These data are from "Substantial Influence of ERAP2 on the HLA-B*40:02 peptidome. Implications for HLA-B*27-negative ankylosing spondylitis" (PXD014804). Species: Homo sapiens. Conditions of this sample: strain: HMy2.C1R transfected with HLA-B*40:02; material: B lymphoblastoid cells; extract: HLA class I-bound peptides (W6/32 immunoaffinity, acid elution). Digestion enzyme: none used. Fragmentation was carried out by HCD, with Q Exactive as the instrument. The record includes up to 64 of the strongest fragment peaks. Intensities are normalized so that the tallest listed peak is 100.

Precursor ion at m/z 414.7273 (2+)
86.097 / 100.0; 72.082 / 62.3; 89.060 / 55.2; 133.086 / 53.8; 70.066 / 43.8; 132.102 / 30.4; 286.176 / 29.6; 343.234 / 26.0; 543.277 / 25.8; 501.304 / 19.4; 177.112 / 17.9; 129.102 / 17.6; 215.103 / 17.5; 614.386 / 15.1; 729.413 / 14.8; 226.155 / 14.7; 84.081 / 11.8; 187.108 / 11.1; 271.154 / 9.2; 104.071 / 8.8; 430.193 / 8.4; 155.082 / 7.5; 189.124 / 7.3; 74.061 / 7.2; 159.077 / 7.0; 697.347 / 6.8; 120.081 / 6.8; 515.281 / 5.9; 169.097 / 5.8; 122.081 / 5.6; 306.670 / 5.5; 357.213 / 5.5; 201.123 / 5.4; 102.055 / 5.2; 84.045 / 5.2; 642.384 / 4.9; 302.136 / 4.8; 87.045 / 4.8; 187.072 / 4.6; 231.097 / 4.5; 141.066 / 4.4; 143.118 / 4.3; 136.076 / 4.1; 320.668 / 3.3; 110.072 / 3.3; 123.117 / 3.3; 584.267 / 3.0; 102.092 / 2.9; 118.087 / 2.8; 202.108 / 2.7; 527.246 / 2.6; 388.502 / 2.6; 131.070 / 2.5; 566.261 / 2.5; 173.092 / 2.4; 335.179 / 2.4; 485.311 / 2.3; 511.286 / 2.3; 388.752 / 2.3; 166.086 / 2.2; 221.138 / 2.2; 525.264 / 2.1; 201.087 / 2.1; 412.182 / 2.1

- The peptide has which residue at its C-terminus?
  L/I = leucine or isoleucine.

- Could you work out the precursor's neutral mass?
  In daltons, 827.440, from (m/z − 1.00728) × 2.

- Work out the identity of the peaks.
  132.102 -> y1 +L, 189.124 -> y2 +G, 286.176 -> y3 +P, 642.384 -> y6 +KDI, 187.072 -> b2 +GE, 430.193 -> b4 +KD, 543.277 -> b5 +I, 320.668 -> b6^2+ +P, 697.347 -> b7 +G, 412.182 -> b4-H2O, 525.264 -> b5-H2O, 159.077 -> a2, 515.281 -> a5, 357.213 -> KDI internal, 70.066 -> Imm-P, 84.045 -> Imm-E-H2O, 84.081 -> Imm-K-NH3, 86.097 -> Imm-L/I, 102.055 -> Imm-E

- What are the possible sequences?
  GEKDIPGL
Chance of being right: 98%
Close rivals: -